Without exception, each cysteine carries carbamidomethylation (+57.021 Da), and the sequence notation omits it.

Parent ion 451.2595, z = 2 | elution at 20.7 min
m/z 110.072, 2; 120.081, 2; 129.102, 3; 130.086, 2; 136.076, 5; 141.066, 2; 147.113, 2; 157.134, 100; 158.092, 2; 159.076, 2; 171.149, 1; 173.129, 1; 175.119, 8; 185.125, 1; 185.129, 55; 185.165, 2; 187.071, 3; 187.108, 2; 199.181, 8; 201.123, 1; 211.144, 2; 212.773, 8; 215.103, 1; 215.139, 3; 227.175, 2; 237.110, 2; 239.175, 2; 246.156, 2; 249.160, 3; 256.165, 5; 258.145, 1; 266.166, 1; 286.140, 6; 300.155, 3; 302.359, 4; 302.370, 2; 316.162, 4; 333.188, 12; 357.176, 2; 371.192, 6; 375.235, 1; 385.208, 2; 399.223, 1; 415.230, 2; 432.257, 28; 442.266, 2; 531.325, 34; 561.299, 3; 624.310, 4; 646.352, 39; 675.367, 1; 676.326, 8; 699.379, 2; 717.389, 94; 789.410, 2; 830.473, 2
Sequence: ALADVVSAR [99%]
Error: +1.7 ppm | Bond coverage: 8 of 8 | Protein: Cell division protein FtsA (ftsA, A0AAN5P865) | Taxon: Legionella pneumophila | Measured neutral mass: 900.504 Da | Residues the ladder does not order: none
Annotation: a2 = 157.13, y7 = 717.39, b2 = 185.13, y6 = 646.35, y5 = 531.33, y4 = 432.26, y3 = 333.19, y1 = 175.12, ADV internal = 286.14, b4 = 371.19, b3 = 256.17, y3-NH3 = 316.16, LAD internal = 300.16, AD internal = 187.07, y1-NH3 = 158.09, SA internal = 159.08, SA-H2O internal = 141.07, VS internal = 187.11, ADVV internal = 385.21, y2 = 246.16, y8 = 830.47, y7-H2O = 699.38, y4-NH3 = 415.23, y5++ = 266.17, LADV internal = 399.22, VSA internal = 258.15, DV internal = 215.10

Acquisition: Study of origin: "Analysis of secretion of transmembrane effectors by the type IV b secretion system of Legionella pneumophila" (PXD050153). The sample was prepared from Legionella pneumophila. The digesting enzyme was trypsin. The instrument was Q Exactive, and the fragmentation method was HCD.